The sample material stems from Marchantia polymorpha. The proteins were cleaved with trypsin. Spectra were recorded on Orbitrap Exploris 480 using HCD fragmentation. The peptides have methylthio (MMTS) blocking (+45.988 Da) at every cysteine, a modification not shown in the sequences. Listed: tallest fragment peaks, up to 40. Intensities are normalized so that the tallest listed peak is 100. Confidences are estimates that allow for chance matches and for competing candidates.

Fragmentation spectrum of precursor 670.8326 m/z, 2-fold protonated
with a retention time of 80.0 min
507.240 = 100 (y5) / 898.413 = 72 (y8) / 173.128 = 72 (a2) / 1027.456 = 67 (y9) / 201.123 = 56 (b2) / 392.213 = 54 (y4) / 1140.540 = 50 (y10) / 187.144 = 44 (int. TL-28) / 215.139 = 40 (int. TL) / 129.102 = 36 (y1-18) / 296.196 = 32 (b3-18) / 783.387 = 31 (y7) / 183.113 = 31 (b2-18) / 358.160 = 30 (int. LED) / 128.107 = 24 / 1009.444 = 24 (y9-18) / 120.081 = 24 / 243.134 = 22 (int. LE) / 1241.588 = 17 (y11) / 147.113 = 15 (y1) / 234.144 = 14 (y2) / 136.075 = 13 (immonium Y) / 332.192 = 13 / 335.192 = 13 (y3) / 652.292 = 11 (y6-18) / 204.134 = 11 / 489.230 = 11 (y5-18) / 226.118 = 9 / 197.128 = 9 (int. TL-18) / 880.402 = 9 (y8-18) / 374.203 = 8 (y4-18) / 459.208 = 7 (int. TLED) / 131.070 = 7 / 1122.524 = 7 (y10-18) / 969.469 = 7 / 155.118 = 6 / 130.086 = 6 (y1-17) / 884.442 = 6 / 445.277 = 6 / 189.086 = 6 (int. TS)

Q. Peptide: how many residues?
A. Residue count: 12.

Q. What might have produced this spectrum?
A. VTLEDLYN(+0.98)GTSK
ID confidence: 99%
Alternative assignments: none

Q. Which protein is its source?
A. Uncharacterized protein (Mp_5g00390, A0AAF6BDF6), residues 129 to 140.

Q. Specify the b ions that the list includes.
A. b2.

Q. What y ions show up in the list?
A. y1, y2, y3, y4, y5, y7, y8, y9, y10 and y11.

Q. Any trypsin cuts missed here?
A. No missed cleavages.